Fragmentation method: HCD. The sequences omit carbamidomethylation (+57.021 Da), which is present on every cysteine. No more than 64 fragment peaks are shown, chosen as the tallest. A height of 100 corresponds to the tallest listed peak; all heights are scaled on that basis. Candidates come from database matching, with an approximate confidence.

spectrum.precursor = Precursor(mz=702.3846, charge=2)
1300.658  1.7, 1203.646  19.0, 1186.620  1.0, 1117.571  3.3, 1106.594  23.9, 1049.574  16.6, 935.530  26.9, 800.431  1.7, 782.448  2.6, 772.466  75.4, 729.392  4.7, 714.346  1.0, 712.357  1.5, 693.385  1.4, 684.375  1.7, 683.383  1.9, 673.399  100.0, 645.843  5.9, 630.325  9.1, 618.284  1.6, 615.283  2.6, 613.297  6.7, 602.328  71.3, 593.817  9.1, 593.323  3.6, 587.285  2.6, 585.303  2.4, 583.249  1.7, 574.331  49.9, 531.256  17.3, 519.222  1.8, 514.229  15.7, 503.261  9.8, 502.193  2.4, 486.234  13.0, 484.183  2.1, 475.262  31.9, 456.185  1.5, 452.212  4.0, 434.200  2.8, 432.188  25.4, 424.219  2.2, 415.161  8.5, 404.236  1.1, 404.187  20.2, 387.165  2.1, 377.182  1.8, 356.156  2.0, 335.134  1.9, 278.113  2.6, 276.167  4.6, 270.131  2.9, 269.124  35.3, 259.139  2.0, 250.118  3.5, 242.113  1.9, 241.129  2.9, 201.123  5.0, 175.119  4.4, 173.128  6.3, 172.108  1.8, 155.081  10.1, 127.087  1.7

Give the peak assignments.
175.119 y(1)+ | 276.167 y(2)+ | 475.262 y(4)+ | 574.331 y(5)+ | 673.399 y(6)+ | 772.466 y(7)+ | 935.530 y(8)+ | 1049.574 y(9)+ | 1106.594 y(10)+ | 1203.646 y(11)+ | 602.328 y(11)++ | 645.843 y(12)++ | 201.123 b(2)+ | 259.139 y(2)-NH3+ | 1186.620 y(11)-NH3+ | 593.323 y(11)-H2O++ | 593.817 y(11)-NH3++ | 452.212 b(5)-NH3+ | 615.283 b(6)-NH3+ | 714.346 b(7)-NH3+ | 173.128 a(2)+ | 693.385 prec-H2O++ | 127.087 int. PG-CO | 155.081 int. PG | 242.113 int. SPG | 250.118 int. NY-CO | 269.124 int. PGN | 278.113 int. NY | 335.134 int. GNY | 356.156 int. SPGN | 377.182 int. NYV | 432.188 int. PGNY | 434.200 int. GNYV | 531.256 int. PGNYV | 630.325 int. PGNYVV

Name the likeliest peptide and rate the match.
LSPGNYVVVAQTR (confidence 0.99)